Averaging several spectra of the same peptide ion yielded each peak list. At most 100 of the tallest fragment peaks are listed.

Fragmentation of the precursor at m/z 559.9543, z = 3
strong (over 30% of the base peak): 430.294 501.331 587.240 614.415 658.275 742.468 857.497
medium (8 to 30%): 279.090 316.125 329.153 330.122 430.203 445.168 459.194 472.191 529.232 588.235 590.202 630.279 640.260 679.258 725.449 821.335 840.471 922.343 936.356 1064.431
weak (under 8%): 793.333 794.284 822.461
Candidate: AAWEEAYDQLAAVIK, very high, 99%
Elemental formula: C77H116N18O24; Calculated monoisotopic mass: 1676.8410 Da; Share of listed intensity explained: 88%; Bonds covered: 8 of 14; Stretches of unproven order: A1-W3, A12-K15
What each peak is:
| m/z | ion |
|---|---|
| 279.090 | int YD |
| 316.125 | int WE |
| 329.153 | b3 |
| 330.122 | int EEA |
| 430.294 | y4 |
| 445.168 | int WEE |
| 501.331 | y5 |
| 587.240 | b5 |
| 588.235 | b5 M+1 |
| 614.415 | y6 |
| 630.279 | a6 |
| 640.260 | b6-H2O |
| 658.275 | b6 |
| 725.449 | y7-NH3 |
| 742.468 | y7 |
| 793.333 | a7 |
| 821.335 | b7 |
| 840.471 | y8-NH3 |
| 857.497 | y8 |
| 936.356 | b8 |
| 1064.431 | b9 |

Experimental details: Species of origin: Zea mays. Dissociation method: CID.